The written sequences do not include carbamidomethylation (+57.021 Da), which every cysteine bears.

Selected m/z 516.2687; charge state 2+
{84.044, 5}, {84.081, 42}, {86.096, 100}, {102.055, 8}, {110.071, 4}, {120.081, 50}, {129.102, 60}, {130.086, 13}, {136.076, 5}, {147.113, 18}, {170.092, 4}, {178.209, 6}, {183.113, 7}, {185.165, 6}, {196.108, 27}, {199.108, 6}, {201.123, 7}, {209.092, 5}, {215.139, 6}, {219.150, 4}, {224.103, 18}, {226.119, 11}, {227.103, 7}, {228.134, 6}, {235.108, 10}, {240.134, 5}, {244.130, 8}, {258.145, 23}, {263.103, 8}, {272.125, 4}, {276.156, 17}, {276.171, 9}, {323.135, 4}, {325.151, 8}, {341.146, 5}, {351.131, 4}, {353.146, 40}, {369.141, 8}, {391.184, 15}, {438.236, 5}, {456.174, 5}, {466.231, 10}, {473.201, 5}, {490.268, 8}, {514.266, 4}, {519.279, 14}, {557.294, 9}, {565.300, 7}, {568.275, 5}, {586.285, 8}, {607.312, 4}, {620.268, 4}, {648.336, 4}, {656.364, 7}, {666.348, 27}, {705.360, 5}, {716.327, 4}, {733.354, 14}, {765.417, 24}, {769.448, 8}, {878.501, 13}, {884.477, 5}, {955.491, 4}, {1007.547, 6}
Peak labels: y1 +K (147.113), y2 +E (276.156), y3 +D (391.184), y4 +K (519.279), y5 +F (666.348), y6 +V (765.417), y7 +I (878.501), y1-H2O (129.102), y1-NH3 (130.086), y2-H2O (258.145), y5-H2O (648.336), KD internal (244.130), FK internal (276.171), VFKD internal (490.268), immonium E-H2O (84.044), immonium K-NH3 (84.081), immonium L/I (86.096), immonium E (102.055), immonium F (120.081)
Leading candidate: (ac)-E(pyro)IVFKDEK [good]
Modified residues: acetylation on the N-terminus and cyclisation to pyroglutamate on E1; Chemical formula: C48H74N10O15; Share of listed intensity explained: 57%; Backbone bonds with an ion: 7 of 7; Order taken from the database: none

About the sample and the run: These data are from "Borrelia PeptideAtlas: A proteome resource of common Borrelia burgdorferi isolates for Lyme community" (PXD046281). The origin of the sample is Borreliella burgdorferi. Sample conditions: run type: fraction series; strain: B31-5A4; extract: total proteome, high pH reversed-phase fractionation; fraction: fraction 14.